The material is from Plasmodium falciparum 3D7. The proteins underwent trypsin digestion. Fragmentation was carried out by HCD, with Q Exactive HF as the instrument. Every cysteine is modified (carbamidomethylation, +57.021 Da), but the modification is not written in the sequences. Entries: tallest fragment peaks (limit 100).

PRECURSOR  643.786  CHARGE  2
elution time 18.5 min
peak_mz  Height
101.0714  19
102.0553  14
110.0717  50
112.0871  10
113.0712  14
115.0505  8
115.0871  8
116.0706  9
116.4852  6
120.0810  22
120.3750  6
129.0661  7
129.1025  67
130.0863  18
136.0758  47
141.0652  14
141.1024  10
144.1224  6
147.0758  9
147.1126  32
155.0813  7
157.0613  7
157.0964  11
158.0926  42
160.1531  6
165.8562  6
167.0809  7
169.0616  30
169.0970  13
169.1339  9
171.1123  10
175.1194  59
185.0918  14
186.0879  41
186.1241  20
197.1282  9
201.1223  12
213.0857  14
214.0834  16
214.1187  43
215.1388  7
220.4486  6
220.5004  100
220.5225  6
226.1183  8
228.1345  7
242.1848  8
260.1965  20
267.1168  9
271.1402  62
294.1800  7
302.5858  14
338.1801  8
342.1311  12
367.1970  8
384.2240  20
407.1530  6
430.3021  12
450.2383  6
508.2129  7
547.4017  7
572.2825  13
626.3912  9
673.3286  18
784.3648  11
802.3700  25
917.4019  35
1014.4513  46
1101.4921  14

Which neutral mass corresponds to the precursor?
By the relation M = (m/z − 1.00728) × 2, M is 1285.557 Da.

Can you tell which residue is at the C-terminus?
Arginine (R)

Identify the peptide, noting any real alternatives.
NASPDETAYYR (99%)

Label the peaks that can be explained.
102.0553 Imm-E; 112.0871 Imm-R-NH3; 136.0758 Imm-Y; 158.0926 a2; 169.0616 b2-NH3; 175.1194 y1; 186.0879 b2; 338.1801 y2; 342.1311 internal-PDE; 572.2825 y4; 673.3286 y5; 784.3648 y6-H2O; 802.3700 y6; 917.4019 y7; 1014.4513 y8; 1101.4921 y9

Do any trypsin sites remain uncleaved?
No, none.